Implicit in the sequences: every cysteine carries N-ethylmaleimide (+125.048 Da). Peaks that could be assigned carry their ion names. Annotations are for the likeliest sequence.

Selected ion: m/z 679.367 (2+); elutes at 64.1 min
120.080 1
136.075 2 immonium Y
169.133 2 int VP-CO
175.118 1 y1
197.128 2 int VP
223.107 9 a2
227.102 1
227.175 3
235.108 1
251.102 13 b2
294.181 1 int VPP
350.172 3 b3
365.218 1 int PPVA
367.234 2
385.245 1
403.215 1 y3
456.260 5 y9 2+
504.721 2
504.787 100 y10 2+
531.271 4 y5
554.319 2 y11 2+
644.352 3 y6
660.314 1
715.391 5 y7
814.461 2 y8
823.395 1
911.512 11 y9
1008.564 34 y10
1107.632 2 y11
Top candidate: SYVPPVAIGAPMR [0.99]
Modified residues: none
Monoisotopic mass: 1356.7224 Da
Intensity explained: 94%
Cleavages seen: 9 of 12
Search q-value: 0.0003
Measured neutral mass: 1356.719 Da

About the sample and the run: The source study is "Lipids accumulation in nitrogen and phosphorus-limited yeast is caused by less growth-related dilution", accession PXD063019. Organisms in this study: Yarrowia lipolytica and Rhodotorula toruloides. The sample: strain: IFO0880; material: cells; method: label-free data-dependent acquisition, Orbitrap Fusion Lumos. The digesting enzyme was trypsin. Fragmentation by HCD.